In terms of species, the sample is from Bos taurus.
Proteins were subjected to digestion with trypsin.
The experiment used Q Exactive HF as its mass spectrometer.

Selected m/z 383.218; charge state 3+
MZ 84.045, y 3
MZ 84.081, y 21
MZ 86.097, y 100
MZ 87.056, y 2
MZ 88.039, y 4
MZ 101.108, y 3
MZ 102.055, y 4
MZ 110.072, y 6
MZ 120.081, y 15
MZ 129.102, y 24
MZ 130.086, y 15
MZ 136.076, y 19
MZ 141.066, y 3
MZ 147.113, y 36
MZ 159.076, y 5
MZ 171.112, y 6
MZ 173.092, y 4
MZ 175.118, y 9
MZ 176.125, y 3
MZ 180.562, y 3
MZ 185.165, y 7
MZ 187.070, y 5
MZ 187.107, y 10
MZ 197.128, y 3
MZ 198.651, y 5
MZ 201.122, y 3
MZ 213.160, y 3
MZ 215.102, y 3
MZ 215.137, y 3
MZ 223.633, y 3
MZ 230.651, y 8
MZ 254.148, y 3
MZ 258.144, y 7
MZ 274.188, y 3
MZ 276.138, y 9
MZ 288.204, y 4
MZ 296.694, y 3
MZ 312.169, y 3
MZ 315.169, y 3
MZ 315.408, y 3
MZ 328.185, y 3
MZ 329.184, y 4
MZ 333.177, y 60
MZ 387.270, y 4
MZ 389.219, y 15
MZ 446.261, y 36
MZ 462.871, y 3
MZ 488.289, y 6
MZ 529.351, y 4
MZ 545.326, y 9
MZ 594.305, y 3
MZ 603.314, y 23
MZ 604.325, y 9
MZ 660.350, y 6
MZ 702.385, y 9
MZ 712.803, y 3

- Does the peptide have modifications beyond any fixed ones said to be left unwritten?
  Yes (oxidation on M1).

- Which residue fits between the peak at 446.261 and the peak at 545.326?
  Gap: 99.065 | Match: valine (V) | Residue mass: 99.068

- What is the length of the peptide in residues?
  Peptide length = 10 residues.

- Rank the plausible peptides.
  M[Oxidation]KIVDVIGEK (confidence 0.99)

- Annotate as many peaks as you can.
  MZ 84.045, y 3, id E-H2O immonium
MZ 84.081, y 21, id K-NH3 immonium
MZ 86.097, y 100, id L/I immonium
MZ 87.056, y 2, id unknown
MZ 88.039, y 4, id D immonium
MZ 101.108, y 3, id K immonium
MZ 102.055, y 4, id E immonium
MZ 110.072, y 6, id unknown
MZ 120.081, y 15, id unknown
MZ 129.102, y 24, id y1-H2O
MZ 130.086, y 15, id y1-NH3
MZ 136.076, y 19, id unknown
MZ 141.066, y 3, id unknown
MZ 147.113, y 36, id y1
MZ 159.076, y 5, id internal GE-CO
MZ 171.112, y 6, id internal IG
MZ 173.092, y 4, id unknown
MZ 175.118, y 9, id unknown
MZ 176.125, y 3, id unknown
MZ 180.562, y 3, id unknown
MZ 185.165, y 7, id internal IV-CO
MZ 187.070, y 5, id internal GE
MZ 187.107, y 10, id internal VD-CO
MZ 197.128, y 3, id unknown
MZ 198.651, y 5, id unknown
MZ 201.122, y 3, id unknown
MZ 213.160, y 3, id internal IV
MZ 215.102, y 3, id internal VD
MZ 215.137, y 3, id unknown
MZ 223.633, y 3, id y4^2
MZ 230.651, y 8, id unknown
MZ 254.148, y 3, id unknown
MZ 258.144, y 7, id y2-H2O
MZ 274.188, y 3, id unknown
MZ 276.138, y 9, id b2
MZ 288.204, y 4, id unknown
MZ 296.694, y 3, id unknown
MZ 312.169, y 3, id unknown
MZ 315.169, y 3, id y3-H2O
MZ 315.408, y 3, id unknown
MZ 328.185, y 3, id internal IVD
MZ 329.184, y 4, id unknown
MZ 333.177, y 60, id y3
MZ 387.270, y 4, id unknown
MZ 389.219, y 15, id b3
MZ 446.261, y 36, id y4
MZ 462.871, y 3, id unknown
MZ 488.289, y 6, id b4
MZ 529.351, y 4, id unknown
MZ 545.326, y 9, id y5
MZ 594.305, y 3, id unknown
MZ 603.314, y 23, id b5
MZ 604.325, y 9, id unknown
MZ 660.350, y 6, id y6
MZ 702.385, y 9, id b6
MZ 712.803, y 3, id unknown

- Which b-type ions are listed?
  b2, b3, b4, b5 and b6.

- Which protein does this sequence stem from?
  cAMP-dependent protein kinase type II-alpha regulatory subunit (PRKAR2A, P00515), residues 268 to 277.

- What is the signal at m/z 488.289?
  The peak at m/z 488.289 is b4: the first 4 residues (MKIV), charge 1+.